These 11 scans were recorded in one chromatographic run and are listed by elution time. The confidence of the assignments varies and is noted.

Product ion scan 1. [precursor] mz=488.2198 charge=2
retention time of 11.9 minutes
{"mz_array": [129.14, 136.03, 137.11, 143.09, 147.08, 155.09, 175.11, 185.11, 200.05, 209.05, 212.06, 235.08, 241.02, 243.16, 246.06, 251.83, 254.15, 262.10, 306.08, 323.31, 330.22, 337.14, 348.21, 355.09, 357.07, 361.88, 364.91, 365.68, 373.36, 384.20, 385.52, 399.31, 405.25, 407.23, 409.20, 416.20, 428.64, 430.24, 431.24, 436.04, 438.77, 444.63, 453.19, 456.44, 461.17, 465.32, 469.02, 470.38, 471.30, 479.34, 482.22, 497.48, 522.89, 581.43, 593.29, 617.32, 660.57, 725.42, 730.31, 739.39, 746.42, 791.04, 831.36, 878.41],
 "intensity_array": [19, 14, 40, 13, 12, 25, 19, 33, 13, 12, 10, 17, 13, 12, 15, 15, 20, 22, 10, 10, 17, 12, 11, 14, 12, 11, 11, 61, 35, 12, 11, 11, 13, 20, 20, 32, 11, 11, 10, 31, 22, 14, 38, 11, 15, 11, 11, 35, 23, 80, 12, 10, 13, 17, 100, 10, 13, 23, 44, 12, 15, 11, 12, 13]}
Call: SGTHNMYR(+10.01)
Probability correct: 0.99
Elemental formula: C33[13C]6H60N10[15N]4O13S; Share of listed intensity explained: 28%
Labelled peaks: 136.03 imm Y | 185.11 y1 | 246.06 b3 | 330.22 y2-H2O | 348.21 y2 | 365.68 y5++ | 416.20 y6++ | 461.17 y3-H2O | 593.29 y4 | 730.31 y5 | 831.36 y6

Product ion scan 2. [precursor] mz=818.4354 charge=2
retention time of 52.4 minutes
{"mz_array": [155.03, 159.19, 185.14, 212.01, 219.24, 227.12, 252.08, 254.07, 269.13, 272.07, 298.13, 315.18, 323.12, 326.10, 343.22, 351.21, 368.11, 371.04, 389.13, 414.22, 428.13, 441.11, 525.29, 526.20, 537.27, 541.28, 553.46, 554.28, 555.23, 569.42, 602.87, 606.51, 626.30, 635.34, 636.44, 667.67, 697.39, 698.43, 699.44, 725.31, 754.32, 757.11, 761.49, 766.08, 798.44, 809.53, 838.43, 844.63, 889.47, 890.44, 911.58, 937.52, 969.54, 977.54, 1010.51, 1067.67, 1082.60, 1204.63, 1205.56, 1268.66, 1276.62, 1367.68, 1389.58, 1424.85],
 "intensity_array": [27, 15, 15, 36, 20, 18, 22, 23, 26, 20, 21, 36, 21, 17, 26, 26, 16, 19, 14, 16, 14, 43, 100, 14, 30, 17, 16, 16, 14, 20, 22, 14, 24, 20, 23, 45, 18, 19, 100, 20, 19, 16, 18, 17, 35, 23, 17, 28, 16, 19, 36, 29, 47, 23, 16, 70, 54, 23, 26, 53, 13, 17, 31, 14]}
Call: LC(+57.02)SAHGVLVPGGFGVR(+10.01)
Probability correct: 0.99
Elemental formula: C66[13C]6H116N18[15N]4O19S; Share of listed intensity explained: 31%
Labelled peaks: 185.14 y1 | 343.22 b3-H2O | 414.22 b4-H2O | 541.28 a5 | 569.42 b5 | 602.87 y12++ | 626.30 b6 | 697.39 a7 | 699.44 y7 | 725.31 b7 | 798.44 y8 | 809.53 p-H2O++ | 838.43 b8 | 911.58 y9 | 937.52 b9 | 1010.51 y10 | 1067.67 y11 | 1204.63 y12

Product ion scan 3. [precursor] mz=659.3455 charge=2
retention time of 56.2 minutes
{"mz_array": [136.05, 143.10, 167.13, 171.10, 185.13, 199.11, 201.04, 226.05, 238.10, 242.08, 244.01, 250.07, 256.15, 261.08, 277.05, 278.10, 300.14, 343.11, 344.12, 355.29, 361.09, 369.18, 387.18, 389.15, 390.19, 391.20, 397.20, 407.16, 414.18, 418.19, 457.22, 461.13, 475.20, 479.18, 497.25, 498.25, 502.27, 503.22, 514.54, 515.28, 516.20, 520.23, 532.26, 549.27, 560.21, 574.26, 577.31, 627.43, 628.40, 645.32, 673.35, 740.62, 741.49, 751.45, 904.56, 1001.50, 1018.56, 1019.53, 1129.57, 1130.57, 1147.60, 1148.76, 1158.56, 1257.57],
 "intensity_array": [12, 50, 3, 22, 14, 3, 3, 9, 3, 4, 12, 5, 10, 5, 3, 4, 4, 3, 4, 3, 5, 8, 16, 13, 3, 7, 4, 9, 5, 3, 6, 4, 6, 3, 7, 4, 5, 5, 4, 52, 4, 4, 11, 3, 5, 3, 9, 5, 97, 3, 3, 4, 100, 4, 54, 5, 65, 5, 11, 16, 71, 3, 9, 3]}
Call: AVENYLIQMAR(+10.01)
Probability correct: 0.99
Elemental formula: C51[13C]6H94N12[15N]4O17S; Share of listed intensity explained: 79%
Labelled peaks: 136.05 imm Y | 143.10 a2 | 167.13 y1-H2O | 171.10 b2 | 185.13 y1 | 238.10 y2-H2O | 256.15 y2 | 300.14 b3 | 369.18 y3-H2O | 387.18 y3 | 397.20 b4-NH3 | 414.18 b4 | 497.25 y4-H2O | 515.28 y4 | 516.20 y4 isotope | 549.27 a5 | 560.21 b5-NH3 | 574.26 y9++ | 577.31 b5 | 628.40 y5 | 673.35 b6-NH3 | 741.49 y6 | 904.56 y7 | 1001.50 y8-NH3 | 1018.56 y8 | 1019.53 y8 isotope | 1129.57 y9-H2O | 1130.57 y9-NH3 | 1147.60 y9 | 1148.76 y9 isotope

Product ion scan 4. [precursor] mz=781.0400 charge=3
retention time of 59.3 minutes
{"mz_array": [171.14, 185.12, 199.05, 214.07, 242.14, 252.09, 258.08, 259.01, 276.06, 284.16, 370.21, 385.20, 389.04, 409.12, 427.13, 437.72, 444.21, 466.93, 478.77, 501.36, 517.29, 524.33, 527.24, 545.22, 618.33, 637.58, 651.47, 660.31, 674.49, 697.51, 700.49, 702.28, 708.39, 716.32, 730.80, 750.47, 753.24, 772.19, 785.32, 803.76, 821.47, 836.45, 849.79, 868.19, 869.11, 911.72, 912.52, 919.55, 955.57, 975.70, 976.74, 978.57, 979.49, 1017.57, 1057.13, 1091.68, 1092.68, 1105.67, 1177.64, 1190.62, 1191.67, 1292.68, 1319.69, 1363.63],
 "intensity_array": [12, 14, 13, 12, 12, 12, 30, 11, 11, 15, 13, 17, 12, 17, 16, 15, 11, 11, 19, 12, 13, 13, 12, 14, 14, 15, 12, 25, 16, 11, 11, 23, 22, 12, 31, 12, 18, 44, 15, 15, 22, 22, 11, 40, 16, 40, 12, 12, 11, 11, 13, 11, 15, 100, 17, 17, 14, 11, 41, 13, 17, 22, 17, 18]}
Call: IDC(+57.02)DNLEQYFIQQGGGPDK(+8.01)K(+8.01)
Probability correct: 0.60
Labelled peaks: 389.04 b3 | 618.33 b5 | 674.49 y7 | 697.51 b11-H2O++ | 785.32 y8-NH3 | 919.55 y16++ | 1057.13 y18++ | 1190.62 y11

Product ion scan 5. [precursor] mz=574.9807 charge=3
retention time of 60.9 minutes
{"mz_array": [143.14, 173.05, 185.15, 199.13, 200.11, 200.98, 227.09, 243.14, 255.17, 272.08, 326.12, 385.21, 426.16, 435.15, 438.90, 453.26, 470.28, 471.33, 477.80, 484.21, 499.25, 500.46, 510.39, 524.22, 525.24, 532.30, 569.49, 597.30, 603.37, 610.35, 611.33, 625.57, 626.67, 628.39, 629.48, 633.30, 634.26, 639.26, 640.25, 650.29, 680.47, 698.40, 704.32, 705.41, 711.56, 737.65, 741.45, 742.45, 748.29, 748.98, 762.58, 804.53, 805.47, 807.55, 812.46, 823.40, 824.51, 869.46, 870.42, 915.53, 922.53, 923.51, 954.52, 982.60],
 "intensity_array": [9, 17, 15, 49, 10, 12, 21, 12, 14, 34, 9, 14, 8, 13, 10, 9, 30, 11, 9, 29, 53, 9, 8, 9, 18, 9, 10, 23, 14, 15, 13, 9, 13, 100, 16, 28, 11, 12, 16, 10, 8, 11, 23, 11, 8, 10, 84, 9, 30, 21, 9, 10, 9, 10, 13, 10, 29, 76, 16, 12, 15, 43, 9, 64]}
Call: (+57.02)-AFAHITGGGLLENIPR
Probability correct: 0.40
Other contenders: AFAH(+57.02)ITGGGLLENIPR [0.35]
Labelled peaks, assuming the first: 255.17 y2-NH3 | 272.08 y2 | 385.21 y3 | 435.15 b9++ | 484.21 b4 | 499.25 y4 | 597.30 b5 | 610.35 y5-H2O | 628.39 y5 | 629.48 y5 isotope | 698.40 b6 | 741.45 y6 | 742.45 y6 isotope | 812.46 b8 | 869.46 b9 | 870.42 b9 isotope | 982.60 b10

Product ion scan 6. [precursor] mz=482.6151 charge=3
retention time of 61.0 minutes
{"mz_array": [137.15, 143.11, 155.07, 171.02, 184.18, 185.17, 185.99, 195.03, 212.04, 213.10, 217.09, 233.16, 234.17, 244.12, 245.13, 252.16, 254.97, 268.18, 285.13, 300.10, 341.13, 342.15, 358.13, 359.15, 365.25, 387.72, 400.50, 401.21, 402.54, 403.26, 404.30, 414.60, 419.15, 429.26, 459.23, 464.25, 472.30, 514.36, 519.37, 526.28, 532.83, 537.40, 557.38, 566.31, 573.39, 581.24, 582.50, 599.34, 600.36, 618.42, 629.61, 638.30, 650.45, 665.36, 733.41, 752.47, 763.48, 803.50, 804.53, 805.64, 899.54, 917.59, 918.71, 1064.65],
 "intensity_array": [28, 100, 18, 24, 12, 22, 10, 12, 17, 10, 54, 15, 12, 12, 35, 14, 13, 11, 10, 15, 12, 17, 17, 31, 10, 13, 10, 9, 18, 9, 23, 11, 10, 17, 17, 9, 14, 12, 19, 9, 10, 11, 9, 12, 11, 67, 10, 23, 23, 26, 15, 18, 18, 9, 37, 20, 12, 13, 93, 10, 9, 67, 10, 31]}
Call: AVNPFLADVDK(+8.01)LK(+8.01)
Probability correct: 0.99
Elemental formula: C54[13C]12H108N12[15N]4O19; Share of listed intensity explained: 50%
Labelled peaks: 137.15 y1-H2O | 143.11 a2 | 155.07 y1 | 171.02 b2 | 245.13 y6+++ | 268.18 y2 | 285.13 b3 | 404.30 y3 | 459.23 y8++ or y12+++ | 464.25 b9++ | 519.37 y4 | 532.83 y9++ | 581.24 y10++ | 618.42 y5 | 733.41 y6 | 804.53 y7 | 805.64 y7 isotope | 917.59 y8 | 918.71 y8 isotope | 1064.65 y9

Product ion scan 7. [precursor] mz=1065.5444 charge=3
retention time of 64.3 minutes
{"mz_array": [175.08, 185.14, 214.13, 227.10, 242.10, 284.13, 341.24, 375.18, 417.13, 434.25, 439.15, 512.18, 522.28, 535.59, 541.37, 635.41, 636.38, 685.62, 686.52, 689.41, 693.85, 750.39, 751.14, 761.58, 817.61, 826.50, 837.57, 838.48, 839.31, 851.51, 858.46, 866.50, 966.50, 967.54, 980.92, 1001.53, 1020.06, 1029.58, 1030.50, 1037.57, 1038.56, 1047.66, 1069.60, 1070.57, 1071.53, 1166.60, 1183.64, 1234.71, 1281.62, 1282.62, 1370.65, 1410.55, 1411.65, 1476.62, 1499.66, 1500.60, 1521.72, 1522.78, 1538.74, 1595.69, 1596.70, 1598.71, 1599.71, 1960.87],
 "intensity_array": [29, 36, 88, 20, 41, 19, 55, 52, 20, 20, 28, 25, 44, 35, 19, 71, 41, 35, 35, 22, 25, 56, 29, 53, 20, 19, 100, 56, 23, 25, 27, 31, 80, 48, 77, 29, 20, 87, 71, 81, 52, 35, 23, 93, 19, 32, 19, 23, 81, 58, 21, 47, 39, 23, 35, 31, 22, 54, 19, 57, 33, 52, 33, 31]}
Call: YASIC(+57.02)QQNGIVPIVEPEILPDGDHDLK(+8.01)R(+10.01)
Probability correct: 0.90
Elemental formula: C127[13C]12H222N32[15N]6O45S; Share of listed intensity explained: 18%
Labelled peaks: 185.14 y1 | 434.25 y3 | 817.61 y14-H2O++ | 826.50 y14++ | 851.51 b7 | 858.46 y7 | 980.92 y17++ | 1070.57 y9 | 1071.53 y9 isotope | 1183.64 y10 | 1234.71 b11 | 1522.78 y13 | 1960.87 y17

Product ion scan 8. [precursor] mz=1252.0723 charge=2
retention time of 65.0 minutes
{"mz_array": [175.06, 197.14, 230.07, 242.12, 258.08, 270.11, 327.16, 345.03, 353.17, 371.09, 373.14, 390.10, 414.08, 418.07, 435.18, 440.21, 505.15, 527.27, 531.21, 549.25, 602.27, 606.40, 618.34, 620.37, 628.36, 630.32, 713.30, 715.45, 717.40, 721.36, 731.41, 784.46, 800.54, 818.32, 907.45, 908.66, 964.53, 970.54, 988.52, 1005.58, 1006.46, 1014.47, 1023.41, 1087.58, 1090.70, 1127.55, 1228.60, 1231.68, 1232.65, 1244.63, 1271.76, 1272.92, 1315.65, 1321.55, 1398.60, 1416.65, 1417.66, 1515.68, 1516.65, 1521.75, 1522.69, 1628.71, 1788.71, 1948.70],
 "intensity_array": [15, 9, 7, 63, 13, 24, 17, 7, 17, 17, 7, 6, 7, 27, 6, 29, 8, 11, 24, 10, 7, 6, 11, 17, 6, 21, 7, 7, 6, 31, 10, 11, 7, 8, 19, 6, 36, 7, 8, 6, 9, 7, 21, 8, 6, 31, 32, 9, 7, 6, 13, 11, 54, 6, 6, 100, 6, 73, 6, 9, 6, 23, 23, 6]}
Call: (+57.02)-LVTSPC(+57.02)C(+57.02)IVTSTYGWTANMER
Probability correct: 0.45
Labelled peaks: 175.06 y1 | 242.12 a2 | 270.11 b2 | 353.17 b3-H2O | 371.09 b3 | 418.07 y3-NH3 | 435.18 y3 | 440.21 b4-H2O | 527.27 a5 | 531.21 y4-H2O | 549.25 y4 | 602.27 y5-H2O | 620.37 y5 | 715.45 b6 | 721.36 y6 | 907.45 y7 | 964.53 y8 | 970.54 b8-H2O | 988.52 b8 | 1014.47 y17-H2O++ | 1023.41 y17++ | 1087.58 b9 | 1127.55 y9 | 1228.60 y10 | 1315.65 y11 | 1398.60 y12-H2O | 1416.65 y12 | 1417.66 y12 isotope | 1515.68 y13 | 1516.65 y13 isotope | 1521.75 b13-H2O | 1522.69 b13-H2O isotope | 1628.71 y14 | 1788.71 y15 | 1948.70 y16

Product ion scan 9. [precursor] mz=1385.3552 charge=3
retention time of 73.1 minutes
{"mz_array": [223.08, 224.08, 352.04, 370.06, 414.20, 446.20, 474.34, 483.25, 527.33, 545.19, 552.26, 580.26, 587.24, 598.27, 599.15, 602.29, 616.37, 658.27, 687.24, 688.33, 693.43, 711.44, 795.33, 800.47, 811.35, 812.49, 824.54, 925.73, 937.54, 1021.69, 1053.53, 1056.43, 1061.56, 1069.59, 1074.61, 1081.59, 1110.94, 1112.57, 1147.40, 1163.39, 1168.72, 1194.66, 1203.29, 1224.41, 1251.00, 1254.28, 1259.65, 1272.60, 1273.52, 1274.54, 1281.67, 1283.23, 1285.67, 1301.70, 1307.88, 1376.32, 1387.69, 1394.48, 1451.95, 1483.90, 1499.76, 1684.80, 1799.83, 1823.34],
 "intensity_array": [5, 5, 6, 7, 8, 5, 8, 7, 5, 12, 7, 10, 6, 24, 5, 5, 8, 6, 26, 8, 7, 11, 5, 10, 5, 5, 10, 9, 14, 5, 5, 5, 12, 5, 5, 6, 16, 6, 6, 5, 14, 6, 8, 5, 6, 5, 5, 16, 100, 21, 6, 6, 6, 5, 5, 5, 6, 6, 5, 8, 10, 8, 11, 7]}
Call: SYPGSQLDILIDQGK(+8.01)DDQFLLDGQLLPDNFIAAC(+57.02)TEK(+8.01)
Probability correct: 0.90
Elemental formula: C171[13C]12H285N41[15N]4O62S; Share of listed intensity explained: 48%
Labelled peaks: 223.08 a2 | 545.19 y4 | 598.27 y5-H2O | 599.15 y5-H2O isotope | 602.29 b6-H2O | 616.37 y5 | 687.24 y6 | 688.33 y6 isotope | 800.47 y7 | 1061.56 y9 | 1074.61 b10 | 1112.57 b20-H2O++ | 1273.52 y11 | 1274.54 y11 isotope | 1285.67 b12-NH3 | 1483.90 y26++ | 1499.76 y13 | 1684.80 y15 | 1799.83 y16

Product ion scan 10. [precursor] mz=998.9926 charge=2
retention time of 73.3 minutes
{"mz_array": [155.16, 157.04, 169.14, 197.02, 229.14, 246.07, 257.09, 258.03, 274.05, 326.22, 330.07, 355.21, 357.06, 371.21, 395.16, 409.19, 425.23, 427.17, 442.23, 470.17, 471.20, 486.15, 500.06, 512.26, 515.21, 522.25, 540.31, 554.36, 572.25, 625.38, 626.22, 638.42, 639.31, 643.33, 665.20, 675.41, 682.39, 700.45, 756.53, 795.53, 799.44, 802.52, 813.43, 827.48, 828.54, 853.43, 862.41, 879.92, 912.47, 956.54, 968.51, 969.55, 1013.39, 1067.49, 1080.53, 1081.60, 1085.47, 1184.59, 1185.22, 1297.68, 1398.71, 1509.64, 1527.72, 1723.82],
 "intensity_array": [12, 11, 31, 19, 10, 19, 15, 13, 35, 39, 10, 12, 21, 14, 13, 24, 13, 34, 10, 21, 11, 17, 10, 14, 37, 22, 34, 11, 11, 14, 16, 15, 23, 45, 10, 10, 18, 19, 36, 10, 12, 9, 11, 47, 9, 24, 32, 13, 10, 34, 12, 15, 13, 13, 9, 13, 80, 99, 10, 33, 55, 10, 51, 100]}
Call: IC(+57.02)PVETLVEEAIQC(+57.02)AEK(+8.01)
Probability correct: 0.99
Elemental formula: C78[13C]6H141N19[15N]2O30S2; Share of listed intensity explained: 62%
Labelled peaks: 155.16 y1 | 246.07 a2 | 257.09 b2-NH3 | 274.05 b2 | 355.21 y3 | 371.21 b3 | 442.23 a4 | 470.17 b4 | 515.21 y4 | 625.38 y5-H2O | 626.22 y5-NH3 | 643.33 y5 | 682.39 b6-H2O | 756.53 y6 | 795.53 b7-H2O | 813.43 b7 | 827.48 y7 | 828.54 y7 isotope | 853.43 y15-H2O++ | 862.41 y15++ | 912.47 b8 | 956.54 y8 | 1067.49 y9-H2O | 1085.47 y9 | 1184.59 y10 | 1297.68 y11 | 1398.71 y12 | 1527.72 y13 | 1723.82 y15

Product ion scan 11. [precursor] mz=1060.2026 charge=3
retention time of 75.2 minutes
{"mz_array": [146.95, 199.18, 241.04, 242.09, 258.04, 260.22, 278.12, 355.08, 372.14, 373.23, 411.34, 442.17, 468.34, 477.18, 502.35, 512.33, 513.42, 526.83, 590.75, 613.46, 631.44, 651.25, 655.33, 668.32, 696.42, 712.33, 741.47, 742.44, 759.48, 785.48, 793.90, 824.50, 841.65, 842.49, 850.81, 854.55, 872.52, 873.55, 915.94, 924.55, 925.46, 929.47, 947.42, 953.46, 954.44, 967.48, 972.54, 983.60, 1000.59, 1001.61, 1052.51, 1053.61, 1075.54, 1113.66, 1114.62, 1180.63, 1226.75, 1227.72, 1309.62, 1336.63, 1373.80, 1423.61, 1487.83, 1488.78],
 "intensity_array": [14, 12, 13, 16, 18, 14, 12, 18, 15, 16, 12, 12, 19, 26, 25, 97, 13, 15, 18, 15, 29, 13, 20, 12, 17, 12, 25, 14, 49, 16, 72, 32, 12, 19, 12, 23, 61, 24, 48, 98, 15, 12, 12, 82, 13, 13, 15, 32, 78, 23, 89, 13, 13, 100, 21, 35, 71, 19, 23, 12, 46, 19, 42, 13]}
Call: TLM(+57.02)VDPSQEVQENYNFLLQLQEELLK
Probability correct: 0.35
Other contenders: (+57.02)-TLMVDPSQEVQENYNFLLQLQEELLK [0.10]; TLMVD(+57.02)PSQEVQENYNFLLQLQEELLK [0.05]
Labelled peaks, assuming the first: 260.22 y2 | 373.23 y3 | 502.35 y4 | 613.46 y5-H2O | 631.44 y5 | 696.42 b6-H2O | 741.47 y6-H2O | 759.48 y6 | 854.55 y7-H2O | 872.52 y7 | 873.55 y7 isotope | 929.47 b8 | 947.42 y15++ | 983.60 y8-NH3 | 1000.59 y8 | 1001.61 y8 isotope | 1113.66 y9 | 1114.62 y9 isotope | 1180.63 y19-H2O++ | 1226.75 y10 | 1227.72 y10 isotope | 1373.80 y11 | 1487.83 y12 | 1488.78 y12 isotope

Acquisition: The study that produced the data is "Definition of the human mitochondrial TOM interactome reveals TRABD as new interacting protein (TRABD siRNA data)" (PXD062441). This sample is of Homo sapiens origin. Sample details: strain: HEK293 Flp-In T-REx; material: whole cell lysate; medium: SILAC DMEM high glucose with 10% dialyzed FBS; time: 72 h after siRNA transfection; silac mix: TRABD siRNA versus non-targeting siRNA. The digest was prepared with trypsin. The peptide ions were fragmented by HCD; the mass spectrometer was Orbitrap Ascend. Fragments were measured at unit resolution, so match them within 0.5 m/z.